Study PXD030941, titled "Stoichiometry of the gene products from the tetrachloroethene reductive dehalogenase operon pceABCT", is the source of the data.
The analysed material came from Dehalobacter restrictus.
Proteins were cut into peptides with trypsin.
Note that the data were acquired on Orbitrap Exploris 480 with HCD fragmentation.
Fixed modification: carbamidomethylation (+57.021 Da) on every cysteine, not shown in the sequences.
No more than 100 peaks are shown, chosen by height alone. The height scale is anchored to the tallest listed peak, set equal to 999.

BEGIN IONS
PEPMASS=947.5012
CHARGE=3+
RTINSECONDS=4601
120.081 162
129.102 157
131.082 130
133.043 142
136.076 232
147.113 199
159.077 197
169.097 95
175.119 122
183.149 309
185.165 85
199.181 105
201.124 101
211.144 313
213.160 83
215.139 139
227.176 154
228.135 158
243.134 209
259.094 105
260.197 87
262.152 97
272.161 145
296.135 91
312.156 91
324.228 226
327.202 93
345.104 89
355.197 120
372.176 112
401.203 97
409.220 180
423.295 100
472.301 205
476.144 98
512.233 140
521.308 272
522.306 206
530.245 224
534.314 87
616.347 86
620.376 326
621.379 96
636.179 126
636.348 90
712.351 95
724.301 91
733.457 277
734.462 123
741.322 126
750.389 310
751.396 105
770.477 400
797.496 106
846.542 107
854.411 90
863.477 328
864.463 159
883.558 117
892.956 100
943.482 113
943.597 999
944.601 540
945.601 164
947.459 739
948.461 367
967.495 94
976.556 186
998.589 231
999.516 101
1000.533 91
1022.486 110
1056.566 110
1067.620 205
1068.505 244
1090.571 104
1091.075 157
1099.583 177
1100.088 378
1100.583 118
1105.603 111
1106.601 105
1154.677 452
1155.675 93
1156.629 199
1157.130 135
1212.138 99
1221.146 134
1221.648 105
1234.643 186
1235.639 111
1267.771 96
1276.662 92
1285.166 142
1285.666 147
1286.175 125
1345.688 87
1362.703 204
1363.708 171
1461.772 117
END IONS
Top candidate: SALEEISLITGHQVQEELLNNIFSR (prob. 0.99)
Modified residues: none
Monoisotopic mass: 2839.4716 Da
Error: +3.6 ppm
Share of listed intensity explained: 32%
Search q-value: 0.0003
Species: Dehalobacter restrictus
Observed mass: 2839.482 Da
Order not shown by the fragments: S1-A2, S7-L8, I9-Q13, N21-I22
Marked peaks: y1 = 175.119 | y2 = 262.152 | y3 = 409.220 | y5 = 636.348 | y6 = 750.389 | y7 = 863.477 | y8 = 976.556 | y9 = 1105.603 | y10 = 1234.643 | y11 = 1362.703 | y12 = 1461.772 | y17++ = 999.516 | y19++ = 1099.583 | y22++ = 1285.166 | b2 = 159.077 | b3 = 272.161 | b4 = 401.203 | b5 = 530.245 | y11-NH3 = 1345.688 | y19-H2O++ = 1090.571 | y19-NH3++ = 1091.075 | y21-NH3++ = 1212.138 | y22-NH3++ = 1276.662 | b5-H2O = 512.233 | b7-H2O = 712.351 | a2 = 131.082 | internal TGH = 296.135 | internal LEE = 372.176 | immonium F = 120.081 | y6 iso1 = 751.396 | y19++ iso1 = 1100.088 | y19++ iso2 = 1100.583 | y9 iso1 = 1106.601 | y10 iso1 = 1235.639 | y22++ iso1 = 1285.666 | y22++ iso2 = 1286.175 | y11 iso1 = 1363.708